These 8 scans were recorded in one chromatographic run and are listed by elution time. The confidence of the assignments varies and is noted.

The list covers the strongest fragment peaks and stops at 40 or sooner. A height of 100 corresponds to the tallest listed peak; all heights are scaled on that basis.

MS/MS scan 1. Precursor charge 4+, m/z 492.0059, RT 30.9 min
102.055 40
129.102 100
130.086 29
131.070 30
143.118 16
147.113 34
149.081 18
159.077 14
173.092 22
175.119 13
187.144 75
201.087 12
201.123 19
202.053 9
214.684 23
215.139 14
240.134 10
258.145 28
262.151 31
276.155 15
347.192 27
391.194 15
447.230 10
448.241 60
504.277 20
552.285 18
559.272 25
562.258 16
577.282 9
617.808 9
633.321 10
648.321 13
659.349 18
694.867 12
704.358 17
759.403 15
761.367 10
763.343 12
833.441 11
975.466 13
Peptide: TLKGETTTK[+72.0211]AVDAETAEK
Conf.: 35%
Alternatives: TLK[+72.0211]GETTTKAVDAETAEK (confidence 15%)
Matched peaks (best match): [(102.055, "imm. E"), (129.102, "y1-H2O+"), (130.086, "y1-NH3+"), (147.113, "y1+"), (173.092, "int(TA)"), (187.144, "a2+"), (201.087, "int(AE)"), (215.139, "b2+"), (258.145, "y2-H2O+"), (276.155, "y2+"), (347.192, "y3+"), (448.241, "y4+"), (559.272, "y5-H2O+"), (577.282, "y5+"), (617.808, "y11++"), (648.321, "y6+"), (659.349, "b12++"), (694.867, "b13++"), (763.343, "y7+")]

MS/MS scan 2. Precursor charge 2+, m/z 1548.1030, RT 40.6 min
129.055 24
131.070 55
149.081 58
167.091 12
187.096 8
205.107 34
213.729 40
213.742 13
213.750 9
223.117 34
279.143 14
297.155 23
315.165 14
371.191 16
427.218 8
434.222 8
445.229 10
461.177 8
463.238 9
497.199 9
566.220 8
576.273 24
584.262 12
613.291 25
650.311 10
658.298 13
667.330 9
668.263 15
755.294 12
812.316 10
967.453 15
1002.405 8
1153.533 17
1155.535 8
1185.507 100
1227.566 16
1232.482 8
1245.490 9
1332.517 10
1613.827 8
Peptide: GGSGGSHGGGSGFGGESGGSYGGGEEASGSGGGYGGGSG
Conf.: 60%
Matched peaks: [(497.199, "y6+"), (668.263, "y9+"), (755.294, "y10+"), (812.316, "y11+"), (1002.405, "b13+"), (1245.490, "b16+"), (1332.517, "b17+")]

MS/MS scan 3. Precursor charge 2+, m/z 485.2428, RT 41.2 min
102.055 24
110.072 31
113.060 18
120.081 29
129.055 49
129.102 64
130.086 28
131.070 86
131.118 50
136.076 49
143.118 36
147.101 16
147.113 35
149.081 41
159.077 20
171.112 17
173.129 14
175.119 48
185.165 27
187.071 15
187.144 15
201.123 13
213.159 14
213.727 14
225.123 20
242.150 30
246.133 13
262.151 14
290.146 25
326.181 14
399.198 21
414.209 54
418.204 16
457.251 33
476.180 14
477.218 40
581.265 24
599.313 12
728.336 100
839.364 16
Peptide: LQFYQN[+0.9840]R
Conf.: 98%
Precursor error: -0.5 ppm
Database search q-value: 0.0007
Matched peaks: [(120.081, "imm. F"), (136.076, "imm. Y"), (175.119, "y1+"), (225.123, "b2-NH3+"), (242.150, "b2+"), (290.146, "y2+"), (418.204, "y3+"), (581.265, "y4+"), (728.336, "y5+"), (839.364, "y6-NH3+")]

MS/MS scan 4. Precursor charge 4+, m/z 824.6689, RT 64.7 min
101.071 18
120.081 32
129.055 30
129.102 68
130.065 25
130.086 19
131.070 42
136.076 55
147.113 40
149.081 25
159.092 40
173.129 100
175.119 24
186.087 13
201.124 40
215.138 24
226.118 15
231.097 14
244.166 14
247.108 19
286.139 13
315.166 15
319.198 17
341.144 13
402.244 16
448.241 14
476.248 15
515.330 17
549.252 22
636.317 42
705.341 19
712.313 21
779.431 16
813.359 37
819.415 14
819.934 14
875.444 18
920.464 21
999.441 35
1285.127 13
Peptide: TVNALEVELQAQHN[+0.9840]LRDSLENTLTETEAR
Conf.: 25%
Alternatives: TVNALEVELQAQHNLRDSLEN[+0.9840]TLTETEAR (confidence 20%); TVNALEVELQAQHNLRDSLENTLTETEAR as its M+1 isotope (confidence 20%); TVNALEVELQ[+0.9840]AQHNLRDSLENTLTETEAR (confidence 10%)
Matched peaks (best match): [(101.071, "imm. Q"), (173.129, "a2+"), (175.119, "y1+"), (201.124, "b2+"), (315.166, "b3+"), (476.248, "y4+"), (819.415, "y7+"), (920.464, "y8+"), (1285.127, "y22++")]

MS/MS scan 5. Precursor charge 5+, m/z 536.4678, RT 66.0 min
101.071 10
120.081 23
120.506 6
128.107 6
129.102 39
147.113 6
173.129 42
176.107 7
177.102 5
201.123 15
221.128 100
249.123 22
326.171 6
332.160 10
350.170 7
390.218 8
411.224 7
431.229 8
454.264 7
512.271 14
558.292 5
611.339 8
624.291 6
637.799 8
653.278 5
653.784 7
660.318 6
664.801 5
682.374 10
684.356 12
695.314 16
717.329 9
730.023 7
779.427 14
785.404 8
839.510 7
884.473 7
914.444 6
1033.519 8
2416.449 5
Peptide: TFTVTEKPEVIDASELTPAVTTYK + a calcium ion in place of two protons (+37.947 Da) (site open)
Conf.: 40%
Matched peaks: [(120.081, "imm. F"), (129.102, "y1-H2O+"), (147.113, "y1+"), (173.129, "int(TV-CO)"), (201.123, "int(TV)"), (221.128, "a2+"), (249.123, "b2+"), (326.171, "int(PEV)"), (332.160, "b3-H2O+"), (350.170, "b3+"), (390.218, "y7++"), (411.224, "y3+"), (431.229, "b4-H2O+"), (454.264, "int(KPEV)"), (512.271, "y4+"), (611.339, "y5+"), (624.291, "y11++"), (682.374, "y6+"), (717.329, "y13++"), (779.427, "y7+"), (1033.519, "b9+")]

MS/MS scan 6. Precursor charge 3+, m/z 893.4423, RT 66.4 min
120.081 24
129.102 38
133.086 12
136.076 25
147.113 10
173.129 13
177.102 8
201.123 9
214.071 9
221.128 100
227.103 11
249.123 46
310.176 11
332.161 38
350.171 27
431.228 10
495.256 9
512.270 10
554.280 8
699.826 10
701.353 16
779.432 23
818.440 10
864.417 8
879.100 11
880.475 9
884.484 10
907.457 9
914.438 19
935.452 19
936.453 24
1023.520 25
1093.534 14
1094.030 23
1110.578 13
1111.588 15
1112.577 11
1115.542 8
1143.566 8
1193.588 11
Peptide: TFTVTEKPEVIDASELTPAVTTYK and a calcium ion in place of two protons (+37.947 Da), position not fixed by the fragments
Conf.: 40%
Matched peaks: [(120.081, "imm. F"), (129.102, "y1-H2O+"), (136.076, "imm. Y"), (147.113, "y1+"), (173.129, "int(TV-CO)"), (201.123, "int(TV)"), (221.128, "a2+"), (227.103, "int(PE)"), (249.123, "b2+"), (310.176, "y2+"), (332.161, "b3-H2O+"), (350.171, "b3+"), (431.228, "b4-H2O+"), (512.270, "y4+"), (699.826, "b12++"), (779.432, "y7+"), (880.475, "y8+"), (936.453, "y17++"), (1115.542, "y20++")]

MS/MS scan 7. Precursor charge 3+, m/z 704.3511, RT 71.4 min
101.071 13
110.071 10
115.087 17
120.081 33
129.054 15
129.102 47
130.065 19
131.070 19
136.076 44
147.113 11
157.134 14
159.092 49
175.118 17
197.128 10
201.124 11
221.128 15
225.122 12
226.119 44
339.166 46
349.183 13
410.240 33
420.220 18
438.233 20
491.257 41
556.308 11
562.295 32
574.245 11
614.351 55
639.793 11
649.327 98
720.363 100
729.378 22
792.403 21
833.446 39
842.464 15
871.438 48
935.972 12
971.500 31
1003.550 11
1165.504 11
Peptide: GSPQSAAAELSSGLLASAAASSR with a sodium ion in place of a proton (+21.982 Da) (unlocalised)
Conf.: 90%
Matched peaks: [(101.071, "imm. Q"), (175.118, "y1+"), (201.124, "int(LS)"), (226.119, "int(PQ)"), (349.183, "y3+"), (420.220, "y4+"), (491.257, "y5+"), (562.295, "y6+"), (649.327, "y7+"), (720.363, "y8+"), (792.403, "y17++"), (833.446, "y9+"), (871.438, "y19++"), (1003.550, "y11+"), (1165.504, "b13+")]

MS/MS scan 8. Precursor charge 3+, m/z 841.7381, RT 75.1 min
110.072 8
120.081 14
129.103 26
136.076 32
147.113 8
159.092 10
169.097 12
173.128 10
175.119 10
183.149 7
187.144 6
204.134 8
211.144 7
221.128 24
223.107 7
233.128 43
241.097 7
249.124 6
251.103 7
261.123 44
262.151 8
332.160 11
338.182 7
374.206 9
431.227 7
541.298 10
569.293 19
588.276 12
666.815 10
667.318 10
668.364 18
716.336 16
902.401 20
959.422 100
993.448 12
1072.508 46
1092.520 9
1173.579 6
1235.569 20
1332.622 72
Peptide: YSVSSPN[+0.9840]SLGVVPYLGGEQSYYR
Conf.: 90%
Precursor error: -1.6 ppm
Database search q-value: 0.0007
Matched peaks: [(136.076, "imm. Y"), (175.119, "y1+"), (223.107, "a2+"), (233.128, "int(PY-CO)"), (251.103, "b2+"), (261.123, "int(PY)"), (332.160, "b3-H2O+"), (338.182, "y2+"), (374.206, "int(PYL)"), (431.227, "int(PYLG)"), (569.293, "int(PN[+0.9840]SLGV)"), (588.276, "y4+"), (666.815, "y11++"), (667.318, "y11++ isotope"), (716.336, "y5+"), (902.401, "y7+"), (959.422, "y8+"), (993.448, "b10+"), (1072.508, "y9+"), (1092.520, "b11+"), (1173.579, "b12-H2O+"), (1235.569, "y10+"), (1332.622, "y11+")]

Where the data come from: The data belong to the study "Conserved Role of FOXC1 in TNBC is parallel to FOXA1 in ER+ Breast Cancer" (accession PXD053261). The sample was taken from Homo sapiens. Sample conditions: strain: Hs578t; material: cells (chromatin lysate); health: triple-negative breast cancer; medium: DMEM/F-12 with 10% FBS; treatment: anti-FOXC1 pull-down; extract: RIME immunoprecipitation, on-bead tryptic digest. Peptides were produced with trypsin as the protease. The instrument in this experiment was Q Exactive HF; ions were fragmented by HCD.